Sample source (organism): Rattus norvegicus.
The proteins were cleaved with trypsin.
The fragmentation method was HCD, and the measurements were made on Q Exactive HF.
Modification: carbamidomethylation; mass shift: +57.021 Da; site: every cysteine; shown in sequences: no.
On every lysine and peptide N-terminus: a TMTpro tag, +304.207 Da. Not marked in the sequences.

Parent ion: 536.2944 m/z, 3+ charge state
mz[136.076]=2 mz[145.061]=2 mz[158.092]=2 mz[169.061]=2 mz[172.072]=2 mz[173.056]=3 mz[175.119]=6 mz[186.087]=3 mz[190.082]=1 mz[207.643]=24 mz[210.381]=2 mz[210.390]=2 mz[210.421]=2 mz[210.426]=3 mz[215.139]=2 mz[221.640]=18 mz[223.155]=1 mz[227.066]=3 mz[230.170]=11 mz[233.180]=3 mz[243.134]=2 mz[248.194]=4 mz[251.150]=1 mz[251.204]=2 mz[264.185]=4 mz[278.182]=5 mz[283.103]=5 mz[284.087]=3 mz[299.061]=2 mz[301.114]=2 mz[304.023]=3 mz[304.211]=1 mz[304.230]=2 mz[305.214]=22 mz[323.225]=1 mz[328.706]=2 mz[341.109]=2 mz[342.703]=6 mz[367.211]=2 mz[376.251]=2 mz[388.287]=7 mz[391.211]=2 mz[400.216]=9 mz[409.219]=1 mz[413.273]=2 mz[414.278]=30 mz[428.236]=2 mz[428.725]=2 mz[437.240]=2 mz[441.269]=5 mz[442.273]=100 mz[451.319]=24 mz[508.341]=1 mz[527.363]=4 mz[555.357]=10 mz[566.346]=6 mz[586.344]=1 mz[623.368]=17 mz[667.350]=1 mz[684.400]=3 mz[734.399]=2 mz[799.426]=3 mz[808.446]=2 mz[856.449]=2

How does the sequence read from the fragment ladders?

The precursor has m/z 536.2944 and charge 3+, which gives a neutral mass of 1605.861 Da.

With water plus a proton (19.018) as the starting point, the y ladder from the C-terminus reads:
y1 451.319: +432.301 = K(+304.21)
y2 566.346: +115.027 = D
y3 623.368: +57.022 = G
y5 808.446: +185.078 = a gap that could be A + N, or G + Q
From the final y ion to the whole peptide (MH+): 798.42 = unidentified residues

Start at 1.007 (a proton) and follow the b series from the N-terminus:
b1 442.273: +441.266 = H with the terminal +304.21
b2 555.357: +113.084 = L/I
b3 684.400: +129.043 = E
b4 799.426: +115.026 = perhaps D
b5 856.449: +57.023 = G

From b 856.449, y 623.368 and the neutral mass: 128.06 = Q

Putting the steps together: HLE<gap 115.026>GQGDK. This is not a full sequence. I and L are not distinguished.

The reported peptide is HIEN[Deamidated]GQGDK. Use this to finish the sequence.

N[Deamidated] accounts for the 115.026 gap (calc. 115.027).
Total: 1605.861 Da calculated, 1605.861 Da from the precursor.

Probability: 99%
Peak identities: internal N[Deamidated]G-CO = 145.061 | internal GQ-CO = 158.092 | internal N[Deamidated]G = 173.056 | internal GQ = 186.087 | internal IE-CO = 215.139 | b1++ = 221.640 | internal IE = 243.134 | b2++ = 278.182 | internal N[Deamidated]GQ = 301.114 | whole tag = 305.214 | b3++ = 342.703 | y4-H2O++ = 367.211 | b4-H2O++ = 391.211 | b4++ = 400.216 | a1+ = 414.278 | b5++ = 428.725 | b1+ = 442.273 | y1+ = 451.319 | a2+ = 527.363 | b2+ = 555.357 | y2+ = 566.346 | y3+ = 623.368 | b3+ = 684.400 | y4-NH3+ = 734.399 | b4+ = 799.426 | y5+ = 808.446 | b5+ = 856.449